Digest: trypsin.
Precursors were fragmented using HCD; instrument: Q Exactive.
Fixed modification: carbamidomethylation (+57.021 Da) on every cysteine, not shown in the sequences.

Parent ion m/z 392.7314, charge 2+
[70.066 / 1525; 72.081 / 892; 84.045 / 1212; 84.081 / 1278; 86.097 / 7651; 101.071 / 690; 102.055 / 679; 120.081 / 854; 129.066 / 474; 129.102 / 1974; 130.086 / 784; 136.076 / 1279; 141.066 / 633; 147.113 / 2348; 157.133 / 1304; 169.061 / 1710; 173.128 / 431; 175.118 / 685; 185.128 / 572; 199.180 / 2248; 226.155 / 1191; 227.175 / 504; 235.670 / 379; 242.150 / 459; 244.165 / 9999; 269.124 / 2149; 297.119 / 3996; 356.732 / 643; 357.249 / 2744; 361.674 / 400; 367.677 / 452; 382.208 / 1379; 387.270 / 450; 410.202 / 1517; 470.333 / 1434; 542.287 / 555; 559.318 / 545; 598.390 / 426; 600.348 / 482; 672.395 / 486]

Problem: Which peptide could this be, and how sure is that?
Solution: EGGALLPK
P(correct): 0.99

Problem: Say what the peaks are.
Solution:
mz,ion
70.066,imm(P)
84.045,imm(E-H2O)
84.081,imm(K-NH3)
86.097,imm(L/I)
101.071,internal GA-CO
102.055,a1
129.066,internal GA
129.102,y1-H2O
130.086,y1-NH3
147.113,y1
157.133,internal AL-CO
169.061,b2-H2O
185.128,internal AL
199.180,internal LL-CO
226.155,y2-H2O
227.175,internal LL
235.670,y4^2
242.150,internal GAL
244.165,y2
297.119,b4-H2O
357.249,y3
410.202,b5-H2O
470.333,y4
598.390,y6

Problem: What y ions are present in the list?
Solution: y1, y2, y3, y4 and y6.